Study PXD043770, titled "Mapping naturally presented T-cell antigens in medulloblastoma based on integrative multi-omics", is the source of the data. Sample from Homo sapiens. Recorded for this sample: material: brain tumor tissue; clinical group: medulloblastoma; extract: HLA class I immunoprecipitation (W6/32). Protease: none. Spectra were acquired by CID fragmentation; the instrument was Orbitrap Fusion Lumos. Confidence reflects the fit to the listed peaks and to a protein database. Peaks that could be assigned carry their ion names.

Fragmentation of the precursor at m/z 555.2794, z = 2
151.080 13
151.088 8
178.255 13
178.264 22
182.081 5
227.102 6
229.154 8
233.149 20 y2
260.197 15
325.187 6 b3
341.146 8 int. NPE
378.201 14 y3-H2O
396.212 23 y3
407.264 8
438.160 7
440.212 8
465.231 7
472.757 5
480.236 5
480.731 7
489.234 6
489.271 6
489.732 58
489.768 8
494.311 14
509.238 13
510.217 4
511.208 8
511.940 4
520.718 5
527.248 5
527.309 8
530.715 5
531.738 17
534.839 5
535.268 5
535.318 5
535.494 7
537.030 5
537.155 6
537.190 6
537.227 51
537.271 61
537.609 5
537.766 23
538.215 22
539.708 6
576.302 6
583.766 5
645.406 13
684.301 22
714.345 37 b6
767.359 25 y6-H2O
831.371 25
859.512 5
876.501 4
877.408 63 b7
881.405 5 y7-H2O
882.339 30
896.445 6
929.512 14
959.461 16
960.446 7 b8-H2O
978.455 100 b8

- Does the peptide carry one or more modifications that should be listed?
  None to report.

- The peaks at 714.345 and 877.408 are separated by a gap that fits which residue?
  The gap comes to 163.063. The residue that fits is tyrosine (Y), residue mass 163.063.

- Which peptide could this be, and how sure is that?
  LPNPEYYTL
Conf.: near certain, 98%

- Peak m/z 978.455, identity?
  The peak at m/z 978.455 belongs to b8, i.e. the first 8 residues (LPNPEYYT), charge 1+.

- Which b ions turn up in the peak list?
  b3, b6, b7 and b8.

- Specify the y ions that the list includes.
  y2 and y3.

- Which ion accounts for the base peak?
  Ion b8 is the peak at m/z 978.455: the first 8 residues (LPNPEYYT), charge 1+.